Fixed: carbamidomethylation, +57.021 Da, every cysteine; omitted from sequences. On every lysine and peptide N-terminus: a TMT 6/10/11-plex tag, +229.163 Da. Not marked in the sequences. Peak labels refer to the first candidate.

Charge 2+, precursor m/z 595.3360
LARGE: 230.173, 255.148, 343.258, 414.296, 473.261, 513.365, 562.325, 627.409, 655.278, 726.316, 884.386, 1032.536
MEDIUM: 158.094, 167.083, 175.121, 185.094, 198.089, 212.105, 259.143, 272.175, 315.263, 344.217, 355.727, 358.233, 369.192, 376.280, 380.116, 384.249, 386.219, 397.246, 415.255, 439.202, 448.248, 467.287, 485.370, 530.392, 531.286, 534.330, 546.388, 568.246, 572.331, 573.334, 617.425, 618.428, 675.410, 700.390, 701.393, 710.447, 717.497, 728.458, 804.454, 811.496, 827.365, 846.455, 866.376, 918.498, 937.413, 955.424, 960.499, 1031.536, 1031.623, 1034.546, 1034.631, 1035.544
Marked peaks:
y1-NH3 158.09
y1 175.12
whole tag 230.17
y2-NH3 255.15
y2 272.18
b1 344.22
y3-NH3 369.19
y3 386.22
b2-H2O 397.25
b2 415.26
a3 534.33
b3 562.33
b4 675.41
b5 804.45
y7 846.46
b6 918.50
First choice: NAFIENPR [99%]
Modified residues: only the fixed ones; Calculated mass: 1188.6454 Da; Cleavages seen: 7 of 7; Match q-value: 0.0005; Organism: Desulfitobacterium hafniense; Order not shown by the fragments: none

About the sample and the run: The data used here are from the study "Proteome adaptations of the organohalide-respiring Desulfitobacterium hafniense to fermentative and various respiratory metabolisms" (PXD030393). Taxonomy: Desulfitobacterium hafniense DCB-2. The peptides come from proteins digested with trypsin. The instrument was Orbitrap Fusion Lumos, and the fragmentation method was HCD.